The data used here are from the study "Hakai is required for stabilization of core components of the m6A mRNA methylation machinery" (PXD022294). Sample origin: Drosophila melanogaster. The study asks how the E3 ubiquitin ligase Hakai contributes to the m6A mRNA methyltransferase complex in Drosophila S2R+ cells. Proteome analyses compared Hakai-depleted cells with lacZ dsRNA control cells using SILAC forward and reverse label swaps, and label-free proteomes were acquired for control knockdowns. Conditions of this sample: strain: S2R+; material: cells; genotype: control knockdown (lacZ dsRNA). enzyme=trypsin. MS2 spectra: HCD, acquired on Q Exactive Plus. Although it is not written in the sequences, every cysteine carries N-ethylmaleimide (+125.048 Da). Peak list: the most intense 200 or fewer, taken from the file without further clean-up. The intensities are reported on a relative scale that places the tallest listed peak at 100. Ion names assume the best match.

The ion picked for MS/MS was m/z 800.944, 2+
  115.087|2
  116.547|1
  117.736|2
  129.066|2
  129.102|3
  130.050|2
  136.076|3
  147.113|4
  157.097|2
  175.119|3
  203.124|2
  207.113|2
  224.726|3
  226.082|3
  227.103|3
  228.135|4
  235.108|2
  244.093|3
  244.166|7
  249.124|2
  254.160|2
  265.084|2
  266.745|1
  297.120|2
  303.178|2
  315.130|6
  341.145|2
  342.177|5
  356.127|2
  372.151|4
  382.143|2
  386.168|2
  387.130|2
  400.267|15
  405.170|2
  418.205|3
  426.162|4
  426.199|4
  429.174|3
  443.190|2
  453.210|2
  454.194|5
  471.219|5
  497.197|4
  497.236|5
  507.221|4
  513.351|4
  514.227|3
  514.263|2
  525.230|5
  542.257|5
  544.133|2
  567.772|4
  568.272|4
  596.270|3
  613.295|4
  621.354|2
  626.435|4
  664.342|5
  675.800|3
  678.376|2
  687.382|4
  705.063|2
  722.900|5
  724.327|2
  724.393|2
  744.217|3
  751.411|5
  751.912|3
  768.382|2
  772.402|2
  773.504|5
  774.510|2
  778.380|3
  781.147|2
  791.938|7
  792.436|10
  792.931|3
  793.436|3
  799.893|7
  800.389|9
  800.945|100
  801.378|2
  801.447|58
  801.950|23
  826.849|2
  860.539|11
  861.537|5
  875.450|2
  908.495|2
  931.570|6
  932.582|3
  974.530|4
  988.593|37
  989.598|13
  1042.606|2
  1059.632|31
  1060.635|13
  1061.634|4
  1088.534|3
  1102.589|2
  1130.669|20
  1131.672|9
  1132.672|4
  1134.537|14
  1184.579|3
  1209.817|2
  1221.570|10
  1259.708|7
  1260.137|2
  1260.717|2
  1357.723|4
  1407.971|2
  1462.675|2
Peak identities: 147.113 = y1, 244.166 = y2, 400.267 = y3, 513.351 = y4, 626.435 = y5, 773.504 = y6, 860.539 = y7, 931.570 = y8, 988.593 = y9, 1059.632 = y10, 1130.669 = y11, 1259.708 = y12, 687.382 = y13^2, 722.900 = y14^2, 751.411 = y15^2, 157.097 = b2, 228.135 = b3, 342.177 = b4, 471.219 = b5, 542.257 = b6, 613.295 = b7, 1088.534 = b12, 1357.723 = b14, 1042.606 = y10-NH3, 621.354 = y12-H2O^2, 678.376 = y13-H2O^2, 453.210 = b5-H2O, 454.194 = b5-NH3, 525.230 = b6-NH3, 596.270 = b7-NH3, 724.327 = b9-NH3, 129.102 = a2, 514.263 = a6, 791.938 = p-H2O^2, 792.436 = p-NH3^2, 800.945 = p^2, 129.066 = int(GA), 226.082 = int(NE-H2O), 244.093 = int(NE), 254.160 = int(RP), 297.120 = int(ANE-H2O), 315.130 = int(ANE), 372.151 = int(GANE), 386.168 = int(ANEA), 751.912 = y15^2 isotope, 774.510 = y6 isotope, 792.931 = p-NH3^2 isotope, 793.436 = p-NH3^2 2nd isotope, 801.447 = p^2 isotope, 801.950 = p^2 2nd isotope, 861.537 = y7 isotope, 989.598 = y9 isotope, 1060.635 = y10 isotope, 1061.634 = y10 2nd isotope, 1131.672 = y11 isotope, 1132.672 = y11 2nd isotope, 1260.717 = y12 isotope
Proposed sequence: VGANEAAGASFLIRPK (prob. 99%)
Modified residues: none | Molecular formula: C71H117N21O21 | Monoisotopic mass: 1599.8733 Da | Bonds covered: 15 of 15 | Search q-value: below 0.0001 | Measured neutral mass: 1599.873 Da | Order taken from the database: none
Likely interfering peptide: AYM[Oxidation]SPNMQFVDAGR (2+, m/z 801.86): 175.119 = y1, 235.108 = b2, 303.178 = y3, 382.143 = b3, 418.205 = y4, 664.342 = y6, 1134.537 = y10, 1221.570 = y11